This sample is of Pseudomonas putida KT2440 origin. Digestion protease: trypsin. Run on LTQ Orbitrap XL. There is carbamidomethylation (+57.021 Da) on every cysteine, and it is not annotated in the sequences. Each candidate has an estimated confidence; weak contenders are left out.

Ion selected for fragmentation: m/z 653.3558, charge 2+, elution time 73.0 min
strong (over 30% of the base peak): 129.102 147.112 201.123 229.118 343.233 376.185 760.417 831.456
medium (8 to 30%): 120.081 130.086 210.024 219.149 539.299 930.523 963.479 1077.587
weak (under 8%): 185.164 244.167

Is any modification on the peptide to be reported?
No, none.

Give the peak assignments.
120.081 -> Imm-F | 129.102 -> y1-H2O | 130.086 -> y1-NH3 | 147.112 -> y1 | 201.123 -> a2 | 229.118 -> b2 | 343.233 -> y3 | 376.185 -> b3 | 539.299 -> y10++ | 760.417 -> y7 | 831.456 -> y8 | 930.523 -> y9 | 963.479 -> b9 | 1077.587 -> y10

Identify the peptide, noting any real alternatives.
VEFVASSKDPVK [high, 99%]

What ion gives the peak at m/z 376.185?
Identity of m/z 376.185: b3 - the first 3 residues (VEF), charge 1+.

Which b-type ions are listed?
b2, b3 and b9.